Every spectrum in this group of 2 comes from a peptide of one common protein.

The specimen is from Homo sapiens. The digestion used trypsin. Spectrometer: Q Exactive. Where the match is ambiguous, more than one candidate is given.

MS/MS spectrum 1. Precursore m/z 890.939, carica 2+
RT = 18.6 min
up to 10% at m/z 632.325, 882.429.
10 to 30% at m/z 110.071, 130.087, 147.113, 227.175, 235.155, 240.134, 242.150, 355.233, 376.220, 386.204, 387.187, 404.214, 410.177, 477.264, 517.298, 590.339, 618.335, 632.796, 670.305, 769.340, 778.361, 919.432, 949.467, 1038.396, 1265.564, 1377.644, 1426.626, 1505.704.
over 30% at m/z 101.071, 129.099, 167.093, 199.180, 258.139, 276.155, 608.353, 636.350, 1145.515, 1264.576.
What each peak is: 147.113 [y1 +K], 276.155 [y2 +E], 404.214 [y3 +Q], 517.298 [y4 +L], 632.325 [y5 +D], 919.432 [y8 +SAE], 1145.515 [y10 +PE], 670.305 [y11(2+) +H[+57.0215]], 1426.626 [y12 +S], 227.175 [b2 +LI], 355.233 [b3 +Q], 636.350 [b5 +SH[+57.0215]], 949.467 [b8 +PES], 1264.576 [b11 +AED], 632.796 [b11(2+)], 1377.644 [b12 +L], 1505.704 [b13 +Q], 130.087 [y1-NH3], 386.204 [y3-H2O], 387.187 [y3-NH3], 769.340 [y13-NH3(2+)], 618.335 [b5-H2O], 199.180 [a2], 608.353 [a5], 882.429 [parent-NH3(2+)], 242.150 [IQ internal], 410.177 [QSH[+57.0215] internal], 101.071 [imm. Q], 110.071 [imm. H]
Sequences that fit:
1. LIQSH[+57.0215]PESAEDLQEK: highly likely

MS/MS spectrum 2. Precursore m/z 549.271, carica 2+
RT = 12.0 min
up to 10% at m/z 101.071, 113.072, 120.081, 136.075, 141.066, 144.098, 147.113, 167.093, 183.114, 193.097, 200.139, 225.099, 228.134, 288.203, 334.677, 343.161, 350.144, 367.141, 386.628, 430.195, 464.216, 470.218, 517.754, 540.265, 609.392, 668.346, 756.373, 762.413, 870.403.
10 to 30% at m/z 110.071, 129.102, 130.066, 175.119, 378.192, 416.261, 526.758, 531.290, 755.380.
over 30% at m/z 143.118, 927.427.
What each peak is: 175.119 [y1 +R], 416.261 [y3 +LQ], 531.290 [y4 +D], 668.346 [y5 +H], 334.677 [y5(2+)], 755.380 [y6 +S], 378.192 [y6(2+)], 870.403 [y7 +D], 927.427 [y8 +G], 464.216 [y8(2+)], 228.134 [b2 +[+57.0215]-LG], 343.161 [b3 +D], 430.195 [b4 +S], 143.118 [a1], 200.139 [a2], 540.265 [parent-H2O(2+)], 225.099 [SH internal], 101.071 [imm. Q], 110.071 [imm. H]
Sequences that fit:
1. [+57.0215]-LGDSHDLQR: highly likely

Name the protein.
Spectrin alpha chain, non-erythrocytic 1 (SPTAN1, Q13813).